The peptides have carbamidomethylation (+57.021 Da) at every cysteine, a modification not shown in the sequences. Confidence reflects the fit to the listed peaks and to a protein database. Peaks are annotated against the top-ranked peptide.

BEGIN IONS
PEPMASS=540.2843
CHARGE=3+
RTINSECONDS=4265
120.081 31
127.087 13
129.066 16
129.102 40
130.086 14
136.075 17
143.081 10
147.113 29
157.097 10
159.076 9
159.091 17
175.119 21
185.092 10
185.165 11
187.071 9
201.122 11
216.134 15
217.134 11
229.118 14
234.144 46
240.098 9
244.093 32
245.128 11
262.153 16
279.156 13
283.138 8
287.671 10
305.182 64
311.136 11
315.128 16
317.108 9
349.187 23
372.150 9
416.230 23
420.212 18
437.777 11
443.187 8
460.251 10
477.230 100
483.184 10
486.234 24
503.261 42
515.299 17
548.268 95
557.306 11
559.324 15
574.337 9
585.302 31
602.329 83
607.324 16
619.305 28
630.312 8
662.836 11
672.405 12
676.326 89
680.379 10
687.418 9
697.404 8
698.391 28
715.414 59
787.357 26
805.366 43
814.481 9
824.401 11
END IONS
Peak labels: [(147.11, "y1"), (234.14, "y2"), (305.18, "y3"), (420.21, "y4"), (477.23, "y5"), (548.27, "y6"), (619.31, "y7"), (676.33, "y8"), (805.37, "y9"), (185.09, "b2"), (503.26, "b4"), (602.33, "b5"), (715.41, "b6"), (814.48, "b7"), (129.10, "y1-H2O"), (130.09, "y1-NH3"), (216.13, "y2-H2O"), (787.36, "y9-H2O"), (486.23, "b4-NH3"), (585.30, "b5-NH3"), (697.40, "b6-H2O"), (698.39, "b6-NH3"), (157.10, "a2"), (574.34, "a5"), (687.42, "a6"), (129.07, "int GA"), (143.08, "int AA"), (159.08, "int AS"), (187.07, "int EG"), (201.12, "int VE-CO"), (217.13, "int PF-CO"), (229.12, "int VE"), (244.09, "int AGD"), (245.13, "int PF"), (315.13, "int AAGD"), (416.23, "int PFK[Carbamyl]"), (515.30, "int PFK[Carbamyl]V"), (120.08, "imm(F)")]
Matches:
#1 SPFK[Carbamyl]VLVEGAAGDASK: 0.85
Modified residues: carbamylation on K4
Elemental formula: C71H115N19O24
Backbone bonds with an ion: 13 of 15
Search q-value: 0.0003
From protein: Uncharacterized protein (DPMN_118122, A0A9D4JN80)
Organism: Dreissena polymorpha

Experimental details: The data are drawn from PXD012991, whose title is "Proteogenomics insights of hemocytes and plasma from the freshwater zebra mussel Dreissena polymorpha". Source species: Dreissena polymorpha. The protease here was trypsin. Instrument of acquisition: Q Exactive.